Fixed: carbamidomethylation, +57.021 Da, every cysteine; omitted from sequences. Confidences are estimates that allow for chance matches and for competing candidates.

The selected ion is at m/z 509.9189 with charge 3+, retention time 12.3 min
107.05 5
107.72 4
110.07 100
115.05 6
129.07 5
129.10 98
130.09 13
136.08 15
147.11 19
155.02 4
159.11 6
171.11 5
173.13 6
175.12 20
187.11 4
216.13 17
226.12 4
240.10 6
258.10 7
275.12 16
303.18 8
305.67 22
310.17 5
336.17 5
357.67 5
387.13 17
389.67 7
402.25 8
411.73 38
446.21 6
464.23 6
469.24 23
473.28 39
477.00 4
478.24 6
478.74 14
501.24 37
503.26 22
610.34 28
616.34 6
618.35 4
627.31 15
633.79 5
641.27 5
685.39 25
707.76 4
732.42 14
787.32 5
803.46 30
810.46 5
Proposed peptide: HHNEAESLHAVQR
P(correct): 99%
Other contenders: none in contention
Chemical formula: C63H98N24O21; Calculated mass: 1526.7338 Da; Precursor error: +0.7 ppm; Share of listed intensity explained: 35%; Backbone bonds with an ion: 8 of 12; Measured neutral mass: 1526.735 Da
What each peak is: 110.07 (imm. H), 175.12 (y1), 275.12 (b2), 303.18 (y2), 305.67 (y5(2+)), 402.25 (y3), 464.23 (y12(3+)), 473.28 (y4), 610.34 (y5), 627.31 (y11(2+)), 787.32 (b7-H2O), 810.46 (y7)

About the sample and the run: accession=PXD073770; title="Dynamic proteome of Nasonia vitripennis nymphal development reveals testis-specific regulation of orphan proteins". Organism of origin: Nasonia vitripennis. Peptides were produced with trypsin as the protease. Mass spectrometer used: Q Exactive HF.